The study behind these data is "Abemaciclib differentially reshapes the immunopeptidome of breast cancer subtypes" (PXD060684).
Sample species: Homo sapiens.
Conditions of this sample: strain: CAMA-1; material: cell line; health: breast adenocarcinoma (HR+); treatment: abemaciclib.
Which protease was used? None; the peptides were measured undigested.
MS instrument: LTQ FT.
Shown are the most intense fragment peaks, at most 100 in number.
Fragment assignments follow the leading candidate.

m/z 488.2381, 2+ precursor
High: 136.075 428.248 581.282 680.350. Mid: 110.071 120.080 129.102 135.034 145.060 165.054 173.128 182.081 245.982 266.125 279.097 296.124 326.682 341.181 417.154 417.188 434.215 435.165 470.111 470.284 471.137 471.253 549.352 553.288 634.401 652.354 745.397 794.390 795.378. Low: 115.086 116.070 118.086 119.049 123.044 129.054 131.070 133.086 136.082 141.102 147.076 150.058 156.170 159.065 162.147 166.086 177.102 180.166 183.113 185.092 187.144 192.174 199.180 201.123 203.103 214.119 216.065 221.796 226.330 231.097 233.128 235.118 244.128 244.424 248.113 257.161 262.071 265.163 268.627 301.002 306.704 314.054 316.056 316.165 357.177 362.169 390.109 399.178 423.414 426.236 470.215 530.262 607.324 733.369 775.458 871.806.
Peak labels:
ion	m/z
b6	581.282
Y immonium	136.075
b7	680.350
y1	182.081
b8	794.390
F immonium	120.080
a7	652.354
b3	266.125
b5	434.215
y2-NH3	279.097
y2	296.124
a6	553.288
H immonium	110.071
internal PAF	316.165
b3-H2O	248.113
Suggested sequence: AGHPAFVNY
Est. probability: 98%
Formula: C46H62N12O12
Calculated monoisotopic mass: 974.4610 Da
Share of listed intensity explained: 41%
Backbone bonds with an ion: 5 of 8
Source protein: Heterogeneous nuclear ribonucleoprotein L (HNRNPL, P14866)
Protein's organism: Homo sapiens
Stretches of unproven order: A1-H3, P4-A5